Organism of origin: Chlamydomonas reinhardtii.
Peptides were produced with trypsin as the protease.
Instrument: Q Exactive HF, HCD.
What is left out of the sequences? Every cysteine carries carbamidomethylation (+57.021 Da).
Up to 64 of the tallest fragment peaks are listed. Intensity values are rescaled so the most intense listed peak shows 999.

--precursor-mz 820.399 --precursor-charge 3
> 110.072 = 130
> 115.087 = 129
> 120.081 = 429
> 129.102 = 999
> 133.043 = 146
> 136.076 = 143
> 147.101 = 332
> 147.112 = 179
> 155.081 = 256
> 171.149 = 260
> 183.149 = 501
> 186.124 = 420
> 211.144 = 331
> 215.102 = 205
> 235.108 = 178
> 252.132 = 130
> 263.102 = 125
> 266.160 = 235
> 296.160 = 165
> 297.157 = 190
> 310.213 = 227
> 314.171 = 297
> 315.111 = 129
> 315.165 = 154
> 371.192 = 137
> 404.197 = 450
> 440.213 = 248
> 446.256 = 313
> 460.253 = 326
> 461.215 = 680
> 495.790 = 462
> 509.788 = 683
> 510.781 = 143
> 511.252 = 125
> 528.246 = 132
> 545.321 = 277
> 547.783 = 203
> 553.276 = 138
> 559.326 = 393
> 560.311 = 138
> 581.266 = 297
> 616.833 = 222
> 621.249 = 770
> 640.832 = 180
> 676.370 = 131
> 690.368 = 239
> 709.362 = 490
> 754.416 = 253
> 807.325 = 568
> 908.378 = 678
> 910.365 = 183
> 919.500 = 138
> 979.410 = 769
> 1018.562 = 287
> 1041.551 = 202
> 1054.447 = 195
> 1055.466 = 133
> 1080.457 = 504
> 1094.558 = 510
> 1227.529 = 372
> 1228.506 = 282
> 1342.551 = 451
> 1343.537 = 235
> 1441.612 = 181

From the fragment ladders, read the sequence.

The uncharged mass of the precursor at m/z 820.399 (3+) is 2458.175 Da.

y ladder (C-terminus first), start = water + proton (19.018):
y1 147.112: +128.094 = K
y3 404.197: +257.085 = possibly C(+57.02) + P, or E + Q (order not shown)
y4 461.215: +57.018 = G
y5 621.249: +160.034 = C(+57.02)
y6 807.325: +186.076 = W
y7 908.378: +101.053 = T
y8 979.410: +71.032 = A
y9 1080.457: +101.047 = T
y10 1227.529: +147.072 = F
y11 1342.551: +115.022 = D
y12 1441.612: +99.061 = V
MH+ - last y ion: 1017.57 = an unassigned stretch

b ions: N-terminus first, starting mass one proton (1.007):
b2 186.124: +185.117 = possibly G + K (order not shown)
b3 315.165: +129.041 = E
b5 581.266: +266.101 = possibly E + H (order not shown)
b6 709.362: +128.096 = K
b8 919.500: +210.138 = possibly L/I + P (order not shown)
b9 1018.562: +99.062 = V

Combined: (185.117 Da)E(266.101 Da)K(210.138 Da)VVDFTATWCG(257.085 Da)K. These steps give only the mass of each gap.

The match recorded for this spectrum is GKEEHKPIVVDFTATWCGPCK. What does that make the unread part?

185.117: GK, 185.116 by calculation
266.101: EH, 266.102 by calculation
210.138: PI, 210.137 by calculation
257.085: PC(cam), 257.083 by calculation
Peptide mass: 2458.177 Da (calculated).

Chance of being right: 0.99
Peak assignments: 110.072 is imm. H, 120.081 is imm. F, 129.102 is y1-H2O, 133.043 is imm. C(cam), 147.112 is y1, 155.081 is internal GP, 183.149 is internal PI-CO, 186.124 is b2, 211.144 is internal PI, 215.102 is internal VD, 235.108 is internal DF-CO, 263.102 is internal DF, 266.160 is internal HK, 297.157 is b3-H2O, 310.213 is internal PIV, 314.171 is internal VVD, 315.111 is internal CGP, 315.165 is b3, 404.197 is y3, 460.253 is b8++, 461.215 is y4, 509.788 is b9++, 553.276 is a5, 559.326 is b10++, 581.266 is b5, 616.833 is b11++, 621.249 is y5, 690.368 is b12++, 709.362 is b6, 807.325 is y6, 908.378 is y7, 919.500 is b8, 979.410 is y8, 1018.562 is b9, 1080.457 is y9, 1227.529 is y10, 1342.551 is y11, 1441.612 is y12